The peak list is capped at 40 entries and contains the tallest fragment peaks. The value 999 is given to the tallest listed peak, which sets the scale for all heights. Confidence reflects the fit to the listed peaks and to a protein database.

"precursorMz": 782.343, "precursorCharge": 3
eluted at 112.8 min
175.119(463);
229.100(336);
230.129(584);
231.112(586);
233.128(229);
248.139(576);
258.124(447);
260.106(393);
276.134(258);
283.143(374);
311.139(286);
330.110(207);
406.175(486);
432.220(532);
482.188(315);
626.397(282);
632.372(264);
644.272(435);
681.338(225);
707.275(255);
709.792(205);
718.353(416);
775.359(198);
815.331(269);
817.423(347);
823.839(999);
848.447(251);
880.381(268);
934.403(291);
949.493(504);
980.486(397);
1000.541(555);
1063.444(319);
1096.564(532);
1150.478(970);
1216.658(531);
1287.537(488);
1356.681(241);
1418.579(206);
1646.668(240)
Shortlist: {"QFFYLPMMHSENLC[Carbamidomethyl]DQER": "99%"}
Modified residues: carbamidomethylation on C14
Molecular formula: C102H149N27O31S3
Monoisotopic mass: 2344.0075 Da
Cleavages seen: 11 of 17
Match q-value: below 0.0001
Source protein: DUF924 domain-containing protein (SPO2224, Q5LRA5)
Organism: Ruegeria pomeroyi
Observed mass: 2344.007 Da
Annotation: 175.119 [y1], 229.100 [int. PM], 248.139 [a2], 258.124 [b2-18], 276.134 [b2], 283.143 [int. FY-28], 311.139 [int. FY], 406.175 [b3-17], 432.220 [y3], 644.272 [y10^2+], 681.338 [b5-18], 707.275 [y5], 709.792 [y11^2+], 815.331 [y13-17^2+], 823.839 [y13^2+], 880.381 [y14^2+], 934.403 [y7], 1063.444 [y8], 1150.478 [y9], 1287.537 [y10], 1418.579 [y11], 1646.668 [y13]

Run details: Species listed for the study: Alteromonas macleodii and Ruegeria pomeroyi DSS-3. Sample details: strain: DSS-3; material: cells; medium: acetate. Proteolysis was carried out with trypsin. Mass spectrometer: Orbitrap Fusion.